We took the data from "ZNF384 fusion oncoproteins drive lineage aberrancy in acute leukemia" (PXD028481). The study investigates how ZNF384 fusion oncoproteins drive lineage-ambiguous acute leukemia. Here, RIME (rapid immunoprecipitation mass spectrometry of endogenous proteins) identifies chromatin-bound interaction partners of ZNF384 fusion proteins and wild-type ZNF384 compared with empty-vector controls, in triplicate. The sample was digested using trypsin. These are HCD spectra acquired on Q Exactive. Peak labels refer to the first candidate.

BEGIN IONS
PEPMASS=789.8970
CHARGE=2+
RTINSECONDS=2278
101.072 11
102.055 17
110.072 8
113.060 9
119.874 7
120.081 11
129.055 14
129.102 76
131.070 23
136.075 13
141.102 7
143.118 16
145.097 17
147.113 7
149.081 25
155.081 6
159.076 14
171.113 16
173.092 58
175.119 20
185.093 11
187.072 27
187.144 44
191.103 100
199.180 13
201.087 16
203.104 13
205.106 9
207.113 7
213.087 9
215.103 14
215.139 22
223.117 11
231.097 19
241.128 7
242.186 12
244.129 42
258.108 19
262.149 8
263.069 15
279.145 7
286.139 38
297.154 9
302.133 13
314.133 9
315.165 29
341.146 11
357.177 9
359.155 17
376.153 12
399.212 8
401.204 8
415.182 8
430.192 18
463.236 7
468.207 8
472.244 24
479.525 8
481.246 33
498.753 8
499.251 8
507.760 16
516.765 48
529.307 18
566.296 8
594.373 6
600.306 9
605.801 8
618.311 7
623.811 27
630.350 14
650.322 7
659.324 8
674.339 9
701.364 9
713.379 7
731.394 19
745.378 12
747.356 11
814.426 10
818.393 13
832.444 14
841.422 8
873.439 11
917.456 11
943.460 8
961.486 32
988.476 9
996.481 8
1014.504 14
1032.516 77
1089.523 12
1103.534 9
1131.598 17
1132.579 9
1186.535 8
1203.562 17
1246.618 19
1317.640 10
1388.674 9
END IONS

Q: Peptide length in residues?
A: Length: 16 residues.

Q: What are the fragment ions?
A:
mz,ion
102.06,imm E
143.12,AV-CO internal
159.08,GE-CO internal
171.11,AV internal
173.09,y2-H2O
185.09,TT-H2O internal
187.07,GE internal
187.14,a2
191.10,y2
201.09,EA internal
203.10,TT internal
213.09,ET-H2O internal
215.10,VD internal
215.14,b2
231.10,ET internal
242.19,LK internal
244.13,y3-H2O
258.11,DAA internal
286.14,AVD internal
302.13,TEA internal
315.17,y4-H2O
357.18,AVDA internal
359.16,DAAT internal
401.20,TEAV internal
415.18,EAVD internal
430.19,y5-H2O
472.24,b9-H2O(2+)
481.25,b9(2+)
507.76,b10-H2O(2+)
516.77,b10(2+)
529.31,b5
566.30,b11(2+)
600.31,y7-H2O
618.31,y7
623.81,b12(2+)
630.35,b6
650.32,b13-H2O(2+)
659.32,b13(2+)
713.38,b7-H2O
731.39,b7
745.38,b15(2+)
747.36,y8
814.43,b8-H2O
832.44,b8
943.46,b9-H2O
961.49,b9
1014.50,b10-H2O
1032.52,b10
1131.60,b11
1246.62,b12
1317.64,b13
1388.67,b14

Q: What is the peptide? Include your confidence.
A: TLKGETTTEAVDAATA
Confidence: 0.99

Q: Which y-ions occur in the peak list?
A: y2, y7 and y8.

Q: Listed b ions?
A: b2, b5, b6, b7, b8, b9, b10, b11, b12, b13, b14 and b15.

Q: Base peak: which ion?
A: The ion y2 gives the peak at m/z 191.103; it corresponds to the last 2 residues (TA), charge 1+.

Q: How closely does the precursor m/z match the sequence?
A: We calculate m/z 789.8965, so the error is +0.6 ppm.